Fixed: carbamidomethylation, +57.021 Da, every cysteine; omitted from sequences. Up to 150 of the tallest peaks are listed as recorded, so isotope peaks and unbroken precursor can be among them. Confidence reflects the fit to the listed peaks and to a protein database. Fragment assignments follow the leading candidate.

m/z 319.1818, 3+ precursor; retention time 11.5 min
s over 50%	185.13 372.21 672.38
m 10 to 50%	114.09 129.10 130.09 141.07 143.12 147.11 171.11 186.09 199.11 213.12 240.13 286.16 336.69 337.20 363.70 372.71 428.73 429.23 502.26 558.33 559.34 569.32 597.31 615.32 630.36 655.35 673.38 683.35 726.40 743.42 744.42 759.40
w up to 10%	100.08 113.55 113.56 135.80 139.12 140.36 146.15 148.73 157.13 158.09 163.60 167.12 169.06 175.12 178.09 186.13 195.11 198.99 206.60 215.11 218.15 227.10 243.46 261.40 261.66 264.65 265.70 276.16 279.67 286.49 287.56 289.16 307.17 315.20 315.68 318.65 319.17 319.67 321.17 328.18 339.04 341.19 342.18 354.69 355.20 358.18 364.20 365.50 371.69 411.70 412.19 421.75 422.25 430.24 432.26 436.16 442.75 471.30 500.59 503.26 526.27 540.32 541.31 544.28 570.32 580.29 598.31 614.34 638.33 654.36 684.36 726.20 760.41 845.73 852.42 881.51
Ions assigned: 185.13 is a2 | 372.21 is y7²⁺ | 672.38 is y6 | 558.33 is y5 | 743.42 is y7 | 129.10 is y1-H2O | 336.69 is y6²⁺ | 372.71 is y7²⁺ M+1 | 363.70 is y7-NH3²⁺ | 147.11 is y1 | 673.38 is y6 M+1 | 143.12 is int. VA-CO | 130.09 is y1-NH3 | 744.42 is y7 M+1 | 186.09 is int. AN | 655.35 is y6-NH3 | 171.11 is int. VA | 213.12 is b2 | 337.20 is y6²⁺ M+1 | 559.34 is y5 M+1 | 315.20 is y3 | 328.18 is y6-NH3²⁺ | 421.75 is y8²⁺ | 471.30 is y4 | 158.09 is int. AN-CO | 186.13 is a2 M+1 | 364.20 is y7-NH3²⁺ M+1 | 218.15 is y2 | 541.31 is y5-NH3 | 358.18 is int. NSR | 540.32 is y5-H2O | 422.25 is y8²⁺ M+1 | 195.11 is b2-H2O | 654.36 is y6-H2O | 321.17 is b6²⁺ | 279.67 is y5²⁺
Top candidate: (+42.01)-AVANSRPAK 99%
Mods: acetylation on the N-terminus; Protein: Vinculin (VCL, P18206); Protein positions: 480-488; Neutral mass: 954.524 Da; Stretches of unproven order: none

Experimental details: The sample was sourced from Homo sapiens. Proteins were digested with trypsin. Peptide fragmentation: HCD.